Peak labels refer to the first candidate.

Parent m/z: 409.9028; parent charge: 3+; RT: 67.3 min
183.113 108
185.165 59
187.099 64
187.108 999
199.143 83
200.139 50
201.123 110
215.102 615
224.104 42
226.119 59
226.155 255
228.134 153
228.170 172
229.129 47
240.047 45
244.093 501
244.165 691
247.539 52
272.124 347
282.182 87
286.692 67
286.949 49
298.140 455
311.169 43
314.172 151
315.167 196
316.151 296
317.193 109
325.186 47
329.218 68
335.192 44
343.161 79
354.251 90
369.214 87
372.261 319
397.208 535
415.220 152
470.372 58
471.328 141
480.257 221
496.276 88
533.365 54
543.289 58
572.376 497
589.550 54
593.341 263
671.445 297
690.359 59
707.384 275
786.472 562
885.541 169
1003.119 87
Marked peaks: [(244.17, "y2 +PK"), (372.26, "y3 +K"), (471.33, "y4 +V"), (572.38, "y5 +T"), (286.69, "y5(2+)"), (671.45, "y6 +V"), (786.47, "y7 +D"), (885.54, "y8 +V"), (244.09, "b3 +AGD"), (343.16, "b4 +V"), (226.16, "y2-H2O"), (354.25, "y3-H2O"), (315.17, "a4"), (272.12, "GDV internal"), (298.14, "DVT-H2O internal"), (314.17, "DVV internal"), (316.15, "DVT internal"), (329.22, "TVK internal"), (415.22, "VDVT internal")]
Peptide: AGDVVDVTVKPK
Probability: 0.99
PTMs: none
Formula: C54H94N14O18
Precursor error: -0.4 ppm
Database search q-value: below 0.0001
Measured neutral mass: 1226.687 Da
Order not shown by the fragments: A1-D3, P11-K12

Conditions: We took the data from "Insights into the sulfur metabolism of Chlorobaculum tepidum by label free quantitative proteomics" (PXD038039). Sample origin: Chlorobaculum tepidum TLS. Experimental condition: material: whole cell lysate; time: 40 hours post incubation. The digesting enzyme was trypsin. Ions fragmented via HCD.